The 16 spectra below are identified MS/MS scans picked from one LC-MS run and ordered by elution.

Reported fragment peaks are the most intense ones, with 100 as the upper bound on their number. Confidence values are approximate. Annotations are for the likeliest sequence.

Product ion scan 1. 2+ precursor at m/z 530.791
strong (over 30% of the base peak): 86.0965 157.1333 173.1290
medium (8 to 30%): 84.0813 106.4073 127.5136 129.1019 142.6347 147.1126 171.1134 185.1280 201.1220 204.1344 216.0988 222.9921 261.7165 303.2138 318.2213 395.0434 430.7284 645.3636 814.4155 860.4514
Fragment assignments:
147.1126 → y_1 +K
303.2138 → y_2 +R
645.3636 → y_5 +LND
860.4514 → y_7 +TN
430.7284 → y_7++
201.1220 → b_2 +SL
129.1019 → y_1-H2O
173.1290 → a_2
84.0813 → imm K-NH3
86.0965 → imm L/I
Candidate: SLTNLNDRK, 0.98
Formula: C43H77N15O16
Measured neutral mass: 1059.567 Da
Residues the ladder does not order: S1-L2, T3-N4, L5-D7

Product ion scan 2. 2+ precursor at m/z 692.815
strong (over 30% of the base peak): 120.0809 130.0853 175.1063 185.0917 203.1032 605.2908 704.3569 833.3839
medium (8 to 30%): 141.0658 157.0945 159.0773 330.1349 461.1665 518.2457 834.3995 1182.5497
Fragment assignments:
605.2908 → y_5
704.3569 → y_6 +V
833.3839 → y_7 +E
1182.5497 → y_10 +SDF
203.1032 → b_2 +TT
130.0853 → y_1-NH3
185.0917 → b_2-H2O
175.1063 → a_2
120.0809 → imm F
Candidate: TTSDFEVSNQEK, 0.90
Formula: C57H89N15O25
Measured neutral mass: 1383.615 Da
Residues the ladder does not order: S3-F5, S8-K12

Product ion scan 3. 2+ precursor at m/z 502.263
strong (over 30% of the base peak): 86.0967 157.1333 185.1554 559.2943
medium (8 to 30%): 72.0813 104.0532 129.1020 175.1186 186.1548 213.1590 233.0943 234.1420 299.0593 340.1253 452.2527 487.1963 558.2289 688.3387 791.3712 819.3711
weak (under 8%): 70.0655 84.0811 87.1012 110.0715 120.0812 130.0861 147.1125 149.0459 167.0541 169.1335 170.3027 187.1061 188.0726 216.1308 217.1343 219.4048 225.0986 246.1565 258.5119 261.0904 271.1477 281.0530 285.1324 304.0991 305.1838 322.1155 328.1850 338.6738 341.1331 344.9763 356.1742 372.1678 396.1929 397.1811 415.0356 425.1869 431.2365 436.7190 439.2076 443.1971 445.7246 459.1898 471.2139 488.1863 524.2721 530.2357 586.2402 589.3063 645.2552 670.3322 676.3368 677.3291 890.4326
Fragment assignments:
147.1125 → y_1 +K
234.1420 → y_2 +S
305.1838 → y_3 +A
452.2527 → y_4 +F
589.3063 → y_5 +H
676.3368 → y_6 +S
338.6738 → y_6++
791.3712 → y_7 +D
396.1929 → y_7++
890.4326 → y_8 +V
445.7246 → y_8++
213.1590 → b_2 +LV
328.1850 → b_3 +D
129.1020 → y_1-H2O
130.0861 → y_1-NH3
216.1308 → y_2-H2O
436.7190 → y_8-H2O++
322.1155 → int. DSH-H2O
340.1253 → int. DSH
372.1678 → int. SHF
487.1963 → int. DSHF
72.0813 → imm V
84.0811 → imm K-NH3
86.0967 → imm L/I
110.0715 → imm H
120.0812 → imm F
87.1012 → imm L/I isotope
Candidate: LVDSHFASK, 0.99
Formula: C45H70N12O14
Measured neutral mass: 1002.511 Da
Residues the ladder does not order: none
Probable second peptide in the scan: ALMEGANAAR [z=2] - y_1 175.1186, y_2 246.1565, y_4 431.2365, y_6 559.2943, y_7 688.3387, y_8 819.3711

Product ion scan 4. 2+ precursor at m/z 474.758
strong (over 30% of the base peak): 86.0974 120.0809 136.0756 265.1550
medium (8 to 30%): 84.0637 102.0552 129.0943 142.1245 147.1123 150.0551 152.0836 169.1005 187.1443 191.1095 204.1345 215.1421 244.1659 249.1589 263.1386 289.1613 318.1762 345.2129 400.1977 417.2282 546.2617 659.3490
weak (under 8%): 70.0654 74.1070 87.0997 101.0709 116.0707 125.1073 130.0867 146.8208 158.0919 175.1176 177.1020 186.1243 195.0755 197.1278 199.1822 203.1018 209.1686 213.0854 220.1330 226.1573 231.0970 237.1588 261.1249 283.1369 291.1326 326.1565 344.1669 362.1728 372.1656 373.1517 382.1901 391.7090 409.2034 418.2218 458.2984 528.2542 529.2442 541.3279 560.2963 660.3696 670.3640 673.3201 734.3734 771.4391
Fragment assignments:
147.1123 → y_1 +K
244.1659 → y_2 +P
345.2129 → y_3 +T
458.2984 → y_4 +I
734.3734 → y_6 +EM[Oxidation]
418.2218 → y_7++ +T
215.1421 → b_2 +LT
130.0867 → y_1-NH3
226.1573 → y_2-H2O
409.2034 → y_7-H2O++
197.1278 → b_2-H2O
187.1443 → a_2
344.1669 → int. M[Oxidation]IT-H2O
362.1728 → int. M[Oxidation]IT
70.0654 → imm P
86.0974 → imm L/I
102.0552 → imm E
87.0997 → imm L/I isotope
Candidate: LTEM[Oxidation]ITPK, 0.98
Formula: C41H73N9O14S
Measured neutral mass: 947.501 Da
Residues the ladder does not order: E3-M4

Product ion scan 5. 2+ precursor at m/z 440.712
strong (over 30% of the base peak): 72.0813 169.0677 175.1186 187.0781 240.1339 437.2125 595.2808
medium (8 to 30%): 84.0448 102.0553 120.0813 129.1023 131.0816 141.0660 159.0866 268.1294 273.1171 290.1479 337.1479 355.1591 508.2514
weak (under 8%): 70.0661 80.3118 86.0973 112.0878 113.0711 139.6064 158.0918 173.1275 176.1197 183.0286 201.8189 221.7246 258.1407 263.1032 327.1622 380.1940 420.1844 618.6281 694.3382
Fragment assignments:
175.1186 → y_1 +R
290.1479 → y_2 +D
437.2125 → y_3 +F
508.2514 → y_4 +A
595.2808 → y_5 +S
158.0918 → y_1-NH3
273.1171 → y_2-NH3
420.1844 → y_3-NH3
268.1294 → b_3-H2O
355.1591 → b_4-H2O
102.0553 → a_1
258.1407 → a_3
263.1032 → int. FD
72.0813 → imm V
84.0448 → imm E-H2O
112.0878 → imm R-NH3
120.0813 → imm F
176.1197 → y_1 isotope
Candidate: EGVSAFDR, 0.99
Formula: C37H57N11O14
Measured neutral mass: 879.409 Da
Residues the ladder does not order: E1-V3

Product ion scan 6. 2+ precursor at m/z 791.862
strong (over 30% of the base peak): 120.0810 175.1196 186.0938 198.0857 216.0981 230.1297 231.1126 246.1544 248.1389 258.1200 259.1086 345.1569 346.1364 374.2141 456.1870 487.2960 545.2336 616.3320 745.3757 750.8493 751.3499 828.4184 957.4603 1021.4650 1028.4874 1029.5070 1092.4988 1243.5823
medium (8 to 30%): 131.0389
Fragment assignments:
175.1196 → y_1 +R
246.1544 → y_2 +A
374.2141 → y_3 +Q
487.2960 → y_4 +L
616.3320 → y_5 +E
745.3757 → y_6 +E
1021.4650 → y_8 +EM[Oxidation]
1092.4988 → y_9 +A
828.4184 → y_7-CH4SO
957.4603 → y_8-CH4SO
1243.5823 → y_11-CH4SO
258.1200 → b_2-H2O
259.1086 → b_2-NH3
345.1569 → b_3-H2O
346.1364 → b_3-NH3
545.2336 → b_5-NH3
248.1389 → a_2
198.0857 → int. SQ-H2O
216.0981 → int. SQ
120.0810 → imm F
Candidate: QFSQAEM[Oxidation]EELQAR, 0.99
Formula: C65H103N19O25S
Measured neutral mass: 1581.709 Da
Residues the ladder does not order: Q1-Q4, E6-M7

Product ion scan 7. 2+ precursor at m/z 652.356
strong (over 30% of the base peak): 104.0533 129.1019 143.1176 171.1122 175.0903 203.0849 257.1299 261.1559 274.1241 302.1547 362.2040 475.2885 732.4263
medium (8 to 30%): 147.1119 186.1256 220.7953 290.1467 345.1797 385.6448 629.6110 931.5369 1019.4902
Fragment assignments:
147.1119 → y_1 +K
261.1559 → y_2 +N
362.2040 → y_3 +T
475.2885 → y_4 +L
732.4263 → y_7 +GSI
171.1122 → b_2 +AV
302.1547 → b_3 +M
129.1019 → y_1-H2O
345.1797 → y_3-NH3
143.1176 → a_2
175.0903 → int. MA-CO
203.0849 → int. MA
274.1241 → int. MAA
104.0533 → imm M
Candidate: AVMAAQGSILTNK, 0.99
Formula: C55H98N16O18S
Measured neutral mass: 1302.697 Da
Residues the ladder does not order: A1-V2, A4-Q6, G7-I9

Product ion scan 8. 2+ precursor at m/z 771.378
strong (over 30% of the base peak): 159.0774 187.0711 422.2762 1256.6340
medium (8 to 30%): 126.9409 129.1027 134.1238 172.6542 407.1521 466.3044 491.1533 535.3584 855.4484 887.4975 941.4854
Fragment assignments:
422.2762 → y_3 +FKK
535.3584 → y_4 +I
1256.6340 → y_10
187.0711 → b_2 +DA
129.1027 → y_1-H2O
159.0774 → a_2
Candidate: DAVGEENYEIFKK, 0.90
Formula: C69H104N16O24
Measured neutral mass: 1540.741 Da
Residues the ladder does not order: D1-A2, G4-E9, F11-K13

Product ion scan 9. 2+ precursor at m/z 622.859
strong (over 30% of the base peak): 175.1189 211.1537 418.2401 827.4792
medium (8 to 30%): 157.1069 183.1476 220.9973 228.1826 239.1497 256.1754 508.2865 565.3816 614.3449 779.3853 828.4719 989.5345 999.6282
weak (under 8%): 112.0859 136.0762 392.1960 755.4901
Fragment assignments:
175.1189 → y_1 +R
418.2401 → y_4 +SGV
989.5345 → y_9
256.1754 → b_2 +RV
565.3816 → b_5 +PIV
827.4792 → b_7 +FD
157.1069 → y_1-H2O
239.1497 → b_2-NH3
228.1826 → a_2
614.3449 → prec-NH3++
112.0859 → imm R-NH3
Candidate: RVPIVFDSGVR, 0.90
Formula: C56H93N17O15
Measured neutral mass: 1243.703 Da
Residues the ladder does not order: R1-V2, P3-V5, F6-D7, S8-V10

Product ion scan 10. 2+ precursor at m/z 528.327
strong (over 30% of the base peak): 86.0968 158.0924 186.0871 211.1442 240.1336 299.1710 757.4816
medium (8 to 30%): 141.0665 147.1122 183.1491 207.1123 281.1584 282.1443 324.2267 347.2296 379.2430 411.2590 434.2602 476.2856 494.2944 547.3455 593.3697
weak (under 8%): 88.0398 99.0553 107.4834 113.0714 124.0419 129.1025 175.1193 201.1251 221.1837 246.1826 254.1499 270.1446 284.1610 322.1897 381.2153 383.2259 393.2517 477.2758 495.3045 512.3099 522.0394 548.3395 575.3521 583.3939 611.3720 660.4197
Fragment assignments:
147.1122 → y_1 +K
246.1826 → y_2 +V
347.2296 → y_3 +T
434.2602 → y_4 +S
547.3455 → y_5 +L
660.4197 → y_6 +I
757.4816 → y_7 +P
379.2430 → y_7++
186.0871 → b_2 +NA
299.1710 → b_3 +I
129.1025 → y_1-H2O
281.1584 → b_3-H2O
282.1443 → b_3-NH3
158.0924 → a_2
183.1491 → int. IP-CO
201.1251 → int. LS
211.1442 → int. IP
324.2267 → int. IPI
411.2590 → int. PILS
512.3099 → int. PILST
611.3720 → int. PILSTV
86.0968 → imm L/I
Candidate: NAIPILSTVK, 0.99
Formula: C48H86N12O14
Measured neutral mass: 1054.639 Da
Residues the ladder does not order: N1-A2

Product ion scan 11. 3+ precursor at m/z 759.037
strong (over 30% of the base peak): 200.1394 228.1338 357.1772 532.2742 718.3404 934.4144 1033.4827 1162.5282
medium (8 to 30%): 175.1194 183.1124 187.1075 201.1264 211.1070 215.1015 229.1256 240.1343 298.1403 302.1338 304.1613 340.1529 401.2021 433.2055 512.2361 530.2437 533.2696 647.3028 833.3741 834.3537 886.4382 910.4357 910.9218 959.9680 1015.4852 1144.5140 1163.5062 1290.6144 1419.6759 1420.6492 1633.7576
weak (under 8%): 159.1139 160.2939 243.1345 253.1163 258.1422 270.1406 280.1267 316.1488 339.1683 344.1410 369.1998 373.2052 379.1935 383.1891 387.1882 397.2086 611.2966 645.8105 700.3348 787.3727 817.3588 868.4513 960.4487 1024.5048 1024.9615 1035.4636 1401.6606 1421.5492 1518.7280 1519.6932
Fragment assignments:
175.1194 → y_1 +R
304.1613 → y_2 +E
433.2055 → y_3 +E
532.2742 → y_4 +V
647.3028 → y_5 +D
718.3404 → y_6 +A
833.3741 → y_7 +D
934.4144 → y_8 +T
1033.4827 → y_9 +V
1162.5282 → y_10 +E
1290.6144 → y_11 +K
645.8105 → y_11++
1419.6759 → y_12 +E
1518.7280 → y_13 +V
1633.7576 → y_14 +D
910.4357 → y_16++ +SV
959.9680 → y_17++ +V
228.1338 → b_2 +NL
357.1772 → b_3 +E
700.3348 → y_6-H2O
1015.4852 → y_9-H2O
1144.5140 → y_10-H2O
1401.6606 → y_12-H2O
211.1070 → b_2-NH3
339.1683 → b_3-H2O
340.1529 → b_3-NH3
200.1394 → a_2
159.1139 → int. VS-CO
187.1075 → int. VS
215.1015 → int. VD
243.1345 → int. LE
298.1403 → int. EVS-H2O
302.1338 → int. SVD
316.1488 → int. EVS
387.1882 → int. EKE
401.2021 → int. VSVD
Candidate: NLEVSVDVEKEVTDADVEER, 0.99
Formula: C94H155N25O40
Measured neutral mass: 2274.089 Da
Residues the ladder does not order: N1-L2, S5-V6

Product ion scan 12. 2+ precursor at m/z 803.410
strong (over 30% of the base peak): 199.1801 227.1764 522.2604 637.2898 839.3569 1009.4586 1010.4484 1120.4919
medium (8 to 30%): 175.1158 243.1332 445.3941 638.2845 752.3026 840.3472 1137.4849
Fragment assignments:
175.1158 → y_1 +R
522.2604 → y_4 +AFE
637.2898 → y_5 +D
839.3569 → y_7 +SD
1009.4586 → y_9 +GI
227.1764 → b_2 +LI
1120.4919 → y_10-NH3
199.1801 → a_2
243.1332 → int. LE
Candidate: LILEQGISDDAFER, 0.90
Formula: C70H112N18O25
Measured neutral mass: 1604.805 Da
Residues the ladder does not order: L3-Q5, G6-I7, S8-D9, A11-E13

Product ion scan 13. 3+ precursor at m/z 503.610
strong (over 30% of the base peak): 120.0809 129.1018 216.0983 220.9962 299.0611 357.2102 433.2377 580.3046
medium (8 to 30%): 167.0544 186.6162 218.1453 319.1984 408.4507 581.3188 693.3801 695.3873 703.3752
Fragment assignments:
218.1453 → y_2 +AK
319.1984 → y_3 +T
433.2377 → y_4 +N
580.3046 → y_5 +F
357.2102 → b_3 +LKD
129.1018 → y_1-H2O
216.0983 → int. TN
120.0809 → imm F
Candidate: LKDIMTNIFNTAK, 0.90
Formula: C67H113N17O20S
Measured neutral mass: 1507.808 Da
Residues the ladder does not order: L1-D3, I4-I8, A12-K13

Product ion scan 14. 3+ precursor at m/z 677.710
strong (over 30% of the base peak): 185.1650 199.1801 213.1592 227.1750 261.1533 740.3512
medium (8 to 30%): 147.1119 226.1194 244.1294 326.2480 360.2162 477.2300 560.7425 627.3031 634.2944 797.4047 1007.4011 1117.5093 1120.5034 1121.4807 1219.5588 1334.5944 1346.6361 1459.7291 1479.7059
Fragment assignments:
147.1119 → y_1 +K
261.1533 → y_2 +N
360.2162 → y_3 +V
627.3031 → y_11++
1479.7059 → y_13 +PE
740.3512 → y_13++
213.1592 → b_2 +VI
326.2480 → b_3 +I
244.1294 → y_2-NH3
185.1650 → a_2
199.1801 → int. II-CO
227.1750 → int. II
634.2944 → int. PEHGNV
Candidate: VIIILPEHGNVEDELVNK, 0.90
Formula: C91H151N23O29
Measured neutral mass: 2030.108 Da
Residues the ladder does not order: V1-I2, P6-E7, H8-L15

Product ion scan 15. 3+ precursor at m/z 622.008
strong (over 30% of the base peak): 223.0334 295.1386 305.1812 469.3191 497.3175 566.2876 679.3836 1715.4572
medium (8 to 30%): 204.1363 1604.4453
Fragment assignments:
204.1363 → y_2 +GK
305.1812 → y_3 +T
566.2876 → y_6 +GGF
679.3836 → y_7 +I
497.3175 → b_4
Candidate: RLNIPNTATGFIGGFTGK, 0.90
Formula: C84H134N24O24
Measured neutral mass: 1863.002 Da
Residues the ladder does not order: R1-I4, P5-F11, G13-F15, G17-K18

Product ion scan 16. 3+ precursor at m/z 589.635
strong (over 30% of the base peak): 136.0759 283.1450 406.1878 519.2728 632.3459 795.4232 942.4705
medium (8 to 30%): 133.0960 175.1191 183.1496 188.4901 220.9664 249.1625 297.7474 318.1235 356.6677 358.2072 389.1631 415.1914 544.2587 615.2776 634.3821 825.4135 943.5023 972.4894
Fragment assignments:
175.1191 → y_1 +R
406.1878 → y_3 +AC[Carbamidomethyl]
519.2728 → y_4 +L
632.3459 → y_5 +I
795.4232 → y_6 +Y
942.4705 → y_7 +F
415.1914 → b_4
615.2776 → b_6 +EA
356.6677 → b_7++ +P
825.4135 → b_8 +I
972.4894 → b_9 +F
318.1235 → y_2-NH3
389.1631 → y_3-NH3
283.1450 → b_3-NH3
136.0759 → imm Y
Candidate: GNKDEAPIFYILAC[Carbamidomethyl]R, 0.99
Formula: C79H123N21O23S
Measured neutral mass: 1765.883 Da
Residues the ladder does not order: G1-D4, E5-A6, A13-C14

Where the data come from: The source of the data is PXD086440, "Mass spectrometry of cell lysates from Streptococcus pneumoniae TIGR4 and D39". Species in the dataset: Streptococcus pneumoniae TIGR4 and Streptococcus pneumoniae D39. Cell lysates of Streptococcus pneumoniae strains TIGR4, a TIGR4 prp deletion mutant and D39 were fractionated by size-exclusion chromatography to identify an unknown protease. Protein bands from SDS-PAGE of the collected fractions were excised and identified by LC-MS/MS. The sample: strain: D39; genotype: wild type; material: cell lysate; extract: size-exclusion fractions 4-5, >10 kDa, SDS-PAGE band. Peptides were produced with trypsin as the protease. What were the spectra measured on? Q Exactive HF.